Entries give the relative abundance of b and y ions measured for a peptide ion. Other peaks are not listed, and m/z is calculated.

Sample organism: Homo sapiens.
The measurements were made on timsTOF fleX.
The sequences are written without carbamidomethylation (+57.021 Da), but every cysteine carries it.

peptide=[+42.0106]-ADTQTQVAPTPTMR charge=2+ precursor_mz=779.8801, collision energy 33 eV
330.1296 40 b3
407.2071 26 y3
458.1881 35 b4
504.2599 38 y4
559.2358 76 b5
605.3076 15 y5
687.2944 45 b6
702.3604 40 y6
773.3975 100 y7
786.3629 51 b7
857.4000 49 b8
872.4659 36 y8
1000.5244 40 y9
1101.5721 21 y10
1229.6307 48 y11

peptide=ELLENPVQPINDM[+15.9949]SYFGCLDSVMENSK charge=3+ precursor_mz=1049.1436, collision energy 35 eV
348.1877 29 y3
477.2303 64 y4
599.3035 48 b5
608.2708 72 y5
693.8051 10 y12^2
696.3563 53 b6
707.3392 13 y6
794.3713 29 y7
795.4247 99 b7
909.3982 60 y8
923.4833 82 b8
1006.9053 64 y17^2
1111.9738 88 y19^2
1133.6201 67 b10
1176.0031 61 y20^2
1182.5129 31 y10
1239.5344 49 y11
1274.0636 100 y22^2

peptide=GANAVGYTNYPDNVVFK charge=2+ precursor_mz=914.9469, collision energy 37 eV
294.1812 100 y2
314.1459 48 b4
393.2496 68 y3
413.2143 21 b5
470.2358 61 b6
492.3181 47 y4
606.3610 50 y5
633.2991 8 b7
721.3879 46 y6
734.3468 55 b8
818.4407 48 y7
848.3897 44 b9
981.5040 93 y8
1011.4531 63 b10
1095.5470 22 y9
1196.5946 58 y10
1359.6580 21 y11
1416.6794 29 y12
1515.7478 62 y13

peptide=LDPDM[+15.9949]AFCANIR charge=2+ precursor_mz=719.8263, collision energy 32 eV
473.2831 23 y4
588.2334 40 b5
633.3137 100 y5
780.3821 95 y6
806.3389 42 b7
851.4193 17 y7
966.3696 21 b8
998.4547 48 y8
1113.4816 42 y9
1151.4496 20 b10

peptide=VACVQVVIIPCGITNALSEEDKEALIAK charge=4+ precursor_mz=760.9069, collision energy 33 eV
515.3552 39 y5
558.2704 55 b5
657.3389 58 b6
756.4073 100 b7
765.9041 65 y14^2
869.4913 51 b8
901.4807 44 y17^2
981.4960 94 y18^2
1030.0225 25 y19^2

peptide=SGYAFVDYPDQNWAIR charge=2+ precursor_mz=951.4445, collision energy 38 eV
308.1241 50 b3
359.2401 53 y3
379.1612 47 b4
526.2296 80 b5
545.3195 37 y4
625.2980 100 b6
659.3624 10 y5
740.3250 28 b7
787.4210 15 y6
903.3883 37 b8
999.5007 72 y8
1162.5640 47 y9
1277.5909 47 y10
1376.6593 16 y11
1523.7278 17 y12

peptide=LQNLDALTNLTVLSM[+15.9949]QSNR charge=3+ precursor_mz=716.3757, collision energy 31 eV
289.1619 17 y2
356.1928 86 b3
376.1939 41 y3
426.2056 100 y7^2
475.7398 55 y8^2
504.2525 57 y4
526.2637 32 y9^2
584.3038 38 b5
639.8271 50 y11^2
651.2879 28 y5
655.3409 21 b6
690.3510 28 y12^2
738.3199 34 y6
768.4250 13 b7
851.4040 36 y7
869.4727 52 b8
950.4724 18 y8
953.4886 40 y17^2
983.5156 50 b9
1051.5200 28 y9
1096.5997 25 b10
1164.6041 38 y10
1278.6471 37 y11
1379.6947 46 y12

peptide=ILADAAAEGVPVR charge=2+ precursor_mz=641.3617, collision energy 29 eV
484.2766 59 b5
527.3300 93 y5
555.3137 97 b6
656.3726 24 y6
727.4097 47 y7
798.4468 100 y8
869.4839 58 y9
984.5109 28 y10
1055.5480 76 y11

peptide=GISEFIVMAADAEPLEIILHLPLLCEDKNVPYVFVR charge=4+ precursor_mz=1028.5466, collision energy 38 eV
647.3399 100 b6
780.4403 85 y6
877.4488 15 b8
948.4859 65 b9
1180.6322 37 b22^2

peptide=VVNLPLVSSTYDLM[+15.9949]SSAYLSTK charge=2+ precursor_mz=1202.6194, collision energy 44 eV
313.1870 61 b3
335.1925 100 y3
426.2711 51 b4
448.2766 56 y4
611.3399 80 y5
636.4079 78 b6
682.3770 29 y6
735.4763 87 b7
822.5084 28 b8
856.4411 32 y8
909.5404 12 b9
1003.4765 20 y9
1010.5881 41 b10
1116.5605 44 y10
1231.5875 39 y11
1669.7626 38 y15